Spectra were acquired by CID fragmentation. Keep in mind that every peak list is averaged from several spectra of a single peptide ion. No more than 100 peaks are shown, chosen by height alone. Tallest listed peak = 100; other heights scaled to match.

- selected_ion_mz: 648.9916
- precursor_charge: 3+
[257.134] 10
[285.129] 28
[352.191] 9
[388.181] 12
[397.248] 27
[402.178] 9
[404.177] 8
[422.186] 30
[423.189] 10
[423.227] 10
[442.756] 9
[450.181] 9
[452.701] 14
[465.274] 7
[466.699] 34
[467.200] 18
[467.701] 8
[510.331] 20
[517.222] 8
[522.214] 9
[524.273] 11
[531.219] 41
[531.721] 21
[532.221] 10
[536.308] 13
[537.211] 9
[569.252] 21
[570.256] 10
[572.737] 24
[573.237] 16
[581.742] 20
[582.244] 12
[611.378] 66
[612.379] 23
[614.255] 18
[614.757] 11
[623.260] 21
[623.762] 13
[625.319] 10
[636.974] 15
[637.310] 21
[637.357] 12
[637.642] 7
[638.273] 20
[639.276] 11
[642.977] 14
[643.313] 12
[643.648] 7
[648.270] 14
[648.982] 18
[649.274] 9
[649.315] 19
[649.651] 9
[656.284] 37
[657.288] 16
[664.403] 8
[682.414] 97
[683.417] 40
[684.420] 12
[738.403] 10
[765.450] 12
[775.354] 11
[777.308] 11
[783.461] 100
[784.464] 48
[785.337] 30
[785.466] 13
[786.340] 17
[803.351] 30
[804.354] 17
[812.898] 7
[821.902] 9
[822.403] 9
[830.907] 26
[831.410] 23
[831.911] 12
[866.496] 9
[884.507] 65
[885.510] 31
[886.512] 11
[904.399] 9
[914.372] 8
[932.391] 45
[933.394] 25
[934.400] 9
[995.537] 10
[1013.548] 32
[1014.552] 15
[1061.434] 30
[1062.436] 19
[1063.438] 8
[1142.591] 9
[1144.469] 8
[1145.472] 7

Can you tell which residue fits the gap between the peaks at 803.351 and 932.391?
The observed gap, 129.040, agrees with the residue mass of glutamate (E), 129.043.

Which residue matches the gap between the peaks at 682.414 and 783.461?
A residue mass of 101.048, that of threonine (T), matches the observed gap of 101.047.

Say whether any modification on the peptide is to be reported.
Negative.

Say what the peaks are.
y7 783.461, y6 682.414, y5 611.378, y8 884.507, y7 M+1 784.464, b7 932.391, b8(2+) 531.219, y6 M+1 683.417, b5 656.284, b7(2+) 466.699, y9 1013.548, y8 M+1 885.510, b3 422.186, b6-H2O 785.337, b8 1061.434, b6 803.351, b2 285.129, y3 397.248, y14(2+) 830.907, b7 M+1 933.394, b9-H2O(2+) 572.737, y5 M+1 612.379, y14(2+) M+1 831.410, b4 569.252, b10-H2O(2+) 623.260, b8(2+) M+1 531.721, y4 510.331, b5-H2O 638.273, b9(2+) 581.742, b8 M+1 1062.436, precursor(3+) M+1 649.315, b7(2+) M+1 467.200, precursor(3+) 648.982, b6 M+1 804.354, b6-H2O M+1 786.340, b9-H2O(2+) M+1 573.237, b5 M+1 657.288, y9 M+1 1014.552, precursor-H2O(3+) 642.977, b10-H2O(2+) M+1 623.762, y7 M+2 785.466, b9(2+) M+1 582.244, precursor-H2O(3+) M+1 643.313, y6 M+2 684.420, y14(2+) M+2 831.911, y7-H2O 765.450, a6 775.354, y8 M+2 886.512, b5-H2O M+1 639.276, b4 M+1 570.256, internal ATLH 423.227, a2 257.134, b8(2+) M+2 532.221, y9-H2O 995.537, b3 M+1 423.189, b8-H2O(2+) 522.214, b6(2+) 402.178, precursor(3+) M+2 649.651, y10 1142.591, a7 904.399, b7 M+2 934.400, y14-H2O(2+) M+1 822.403, y14-H2O(2+) 821.902, internal TLH 352.191, y8(2+) 442.756, y8-H2O 866.496, b9-H2O 1144.469, b7(2+) M+2 467.701, y6-H2O 664.403, b7-H2O 914.372, b3-H2O 404.177, b8 M+2 1063.438, precursor-H2O(3+) M+2 643.648, internal TLHL 465.274, b9-H2O M+1 1145.472

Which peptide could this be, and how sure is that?
1. FHHFSFEETTATLHLK (prob. 98%)

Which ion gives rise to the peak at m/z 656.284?
That's b5 at m/z 656.284, in other words the first 5 residues (FHHFS), charge 1+.

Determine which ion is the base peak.
m/z 783.461 is labelled y7, which refers to the last 7 residues (TATLHLK), charge 1+.

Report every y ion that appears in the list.
y3, y4, y5, y6, y7, y8, y9, y10 and y14.